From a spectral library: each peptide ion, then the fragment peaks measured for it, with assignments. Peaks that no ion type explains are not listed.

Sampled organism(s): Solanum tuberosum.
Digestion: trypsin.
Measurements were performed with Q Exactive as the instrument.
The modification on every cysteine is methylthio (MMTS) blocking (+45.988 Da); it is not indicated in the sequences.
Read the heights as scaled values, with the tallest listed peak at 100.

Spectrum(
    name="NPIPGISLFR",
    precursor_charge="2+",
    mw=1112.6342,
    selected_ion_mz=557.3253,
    peaks=[(120.082, 53, "immonium F"), (175.119, 17, "y1"), (184.109, 6, "a2"), (195.078, 13, "b2-NH3"), (212.104, 20, "b2"), (307.177, 8, "b3-H2O"), (308.161, 37, "b3-NH3"), (325.188, 21, "b3"), (395.235, 6, "y7 2+"), (522.306, 7, "y4"), (692.408, 10, "y6"), (772.438, 5, "y7-NH3"), (789.462, 100, "y7"), (902.544, 5, "y8")]
)
Probability correct: 99%